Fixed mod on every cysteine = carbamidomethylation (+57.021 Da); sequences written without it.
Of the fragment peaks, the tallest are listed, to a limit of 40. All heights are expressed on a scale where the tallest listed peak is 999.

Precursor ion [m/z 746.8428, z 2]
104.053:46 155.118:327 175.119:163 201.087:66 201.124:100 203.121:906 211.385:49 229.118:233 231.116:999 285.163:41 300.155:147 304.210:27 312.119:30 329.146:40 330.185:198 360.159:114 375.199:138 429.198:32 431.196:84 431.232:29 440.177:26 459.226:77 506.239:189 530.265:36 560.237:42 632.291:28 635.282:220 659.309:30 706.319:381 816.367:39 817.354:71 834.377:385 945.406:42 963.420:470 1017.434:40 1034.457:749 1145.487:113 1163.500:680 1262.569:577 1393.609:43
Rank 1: VMVEAEQAEMAER
Confidence: confident, 99%
Formula: C60H101N17O23S2 | Measured neutral mass: 1491.671 Da | Order taken from the database: A11-E12
Ions assigned:
231.116: b2
203.121: a2
1034.457: y9
1163.500: y10
1262.569: y11
963.420: y8
834.377: y7
706.319: y6
229.118: internal-VE
635.282: y5
330.185: b3
506.239: y4
175.119: y1
300.155: internal-VEA
375.199: y3
360.159: internal-MVE
1145.487: y10-H2O
201.124: internal-VE-CO
431.196: internal-MVEA
459.226: b4
817.354: y7-NH3
201.087: internal-EA
104.053: imm(M)
1393.609: y12
945.406: y8-H2O
1017.434: y9-NH3
329.146: internal-AEQ
816.367: y7-H2O
530.265: b5
429.198: internal-VEAE
659.309: b6
431.232: a4

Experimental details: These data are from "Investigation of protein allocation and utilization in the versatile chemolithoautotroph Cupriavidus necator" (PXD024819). The biological material was derived from Cupriavidus necator H16. Recorded for this sample: strain: H16 (DSM 428); genome: GCA_000009285.2; material: whole cells; setting: chemostat steady state; medium: minimal medium, ammonium limitation (fructose carbon source); dilution rate: 0.20 per hour. The proteins had been digested by trypsin. The fragmentation method was HCD, and the measurements were made on Q Exactive HF.